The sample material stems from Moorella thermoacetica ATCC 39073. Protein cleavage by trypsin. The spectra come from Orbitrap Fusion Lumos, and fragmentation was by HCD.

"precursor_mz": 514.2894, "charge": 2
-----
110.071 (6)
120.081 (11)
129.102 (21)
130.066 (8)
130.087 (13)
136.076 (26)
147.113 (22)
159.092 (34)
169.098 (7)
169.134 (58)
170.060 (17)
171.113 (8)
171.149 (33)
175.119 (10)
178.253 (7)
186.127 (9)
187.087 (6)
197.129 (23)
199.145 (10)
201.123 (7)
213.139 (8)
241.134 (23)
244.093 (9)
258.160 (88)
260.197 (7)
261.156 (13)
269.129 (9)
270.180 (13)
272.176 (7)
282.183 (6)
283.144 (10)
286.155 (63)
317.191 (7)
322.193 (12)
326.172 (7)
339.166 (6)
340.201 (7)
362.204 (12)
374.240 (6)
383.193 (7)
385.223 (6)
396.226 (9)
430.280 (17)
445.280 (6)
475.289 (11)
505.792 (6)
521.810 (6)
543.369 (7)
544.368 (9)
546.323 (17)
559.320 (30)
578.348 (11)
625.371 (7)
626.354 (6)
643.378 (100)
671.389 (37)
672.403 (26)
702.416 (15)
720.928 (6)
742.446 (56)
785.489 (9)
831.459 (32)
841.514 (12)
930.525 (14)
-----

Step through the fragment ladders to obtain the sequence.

Precursor m/z 514.2894, charge 2+, neutral mass 1026.564 Da.

The y ladder begins at 19.018 (water plus a proton) and is read from the C-terminus:
y1 147.113: +128.095 = K
y2 261.156: +114.043 = N
y3 374.240: +113.084 = L/I
y4 445.280: +71.040 = A
y5 546.323: +101.043 = T
y 702.416: +156.093 = tentatively R, or G + V, order unknown
y 831.459: +129.043 = E
y 930.525: +99.066 = V
From the final y ion to the whole peptide (MH+): 97.05 = P

b ladder, read from the N-terminal end, beginning with a proton (1.007):
b2 197.129: +196.122 = tentatively P + V, order unknown
b3 326.172: +129.043 = E
b4 383.193: +57.021 = G

Across the two ladders, b 383.193 to the complement of y 546.323: 99.06 = V

The matched peptide is PVEGVTALNK, calculated mass 1026.571 Da. Telling L from I takes more than these masses.

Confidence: 90%
Matched peaks:
mz,ion
129.10,y1-18
130.09,y1-17
147.11,y1
169.13,a2
197.13,b2
261.16,y2
326.17,b3
374.24,y3
383.19,b4
445.28,y4
546.32,y5
702.42,y7
831.46,y8
930.53,y9